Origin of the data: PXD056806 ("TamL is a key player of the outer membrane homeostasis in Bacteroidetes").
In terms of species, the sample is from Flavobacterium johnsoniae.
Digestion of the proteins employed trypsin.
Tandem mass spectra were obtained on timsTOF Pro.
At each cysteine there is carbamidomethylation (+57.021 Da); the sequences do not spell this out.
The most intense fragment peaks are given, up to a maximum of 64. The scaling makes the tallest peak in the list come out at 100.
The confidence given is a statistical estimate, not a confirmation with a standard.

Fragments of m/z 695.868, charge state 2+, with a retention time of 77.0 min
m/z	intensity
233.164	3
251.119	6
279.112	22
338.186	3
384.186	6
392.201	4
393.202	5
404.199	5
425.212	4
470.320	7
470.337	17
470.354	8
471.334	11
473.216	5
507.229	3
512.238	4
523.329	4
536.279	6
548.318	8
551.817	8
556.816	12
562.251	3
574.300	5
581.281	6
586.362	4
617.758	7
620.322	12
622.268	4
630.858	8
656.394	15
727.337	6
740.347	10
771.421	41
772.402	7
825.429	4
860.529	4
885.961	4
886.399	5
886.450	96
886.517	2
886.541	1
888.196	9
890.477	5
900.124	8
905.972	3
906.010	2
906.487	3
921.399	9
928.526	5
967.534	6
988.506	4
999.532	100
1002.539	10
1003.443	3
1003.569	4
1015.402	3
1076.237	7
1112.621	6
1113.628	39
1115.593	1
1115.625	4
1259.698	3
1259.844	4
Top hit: MFILDDADPILK
Conf.: almost certain, 99%
Formula: C64H103N13O19S
Monoisotopic mass: 1389.7214 Da
Share of listed intensity explained: 54%
Peaks accounted for:
233.164	3	unknown
251.119	6	a2+
279.112	22	b2+
338.186	3	unknown
384.186	6	unknown
392.201	4	b3+
393.202	5	unknown
404.199	5	unknown
425.212	4	unknown
470.320	7	unknown
470.337	17	y4+
470.354	8	unknown
471.334	11	unknown
473.216	5	unknown
507.229	3	unknown
512.238	4	unknown
523.329	4	unknown
536.279	6	unknown
548.318	8	unknown
551.817	8	unknown
556.816	12	y10++
562.251	3	unknown
574.300	5	unknown
581.281	6	unknown
586.362	4	unknown
617.758	7	unknown
620.322	12	b5+
622.268	4	unknown
630.858	8	unknown
656.394	15	y6+
727.337	6	unknown
740.347	10	unknown
771.421	41	y7+
772.402	7	unknown
825.429	4	unknown
860.529	4	unknown
885.961	4	unknown
886.399	5	unknown
886.450	96	y8+
886.517	2	unknown
886.541	1	unknown
888.196	9	unknown
890.477	5	unknown
900.124	8	unknown
905.972	3	unknown
906.010	2	unknown
906.487	3	unknown
921.399	9	b8+
928.526	5	unknown
967.534	6	unknown
988.506	4	unknown
999.532	100	y9+
1002.539	10	unknown
1003.443	3	unknown
1003.569	4	unknown
1015.402	3	unknown
1076.237	7	unknown
1112.621	6	y10+
1113.628	39	unknown
1115.593	1	unknown
1115.625	4	unknown
1259.698	3	y11+
1259.844	4	unknown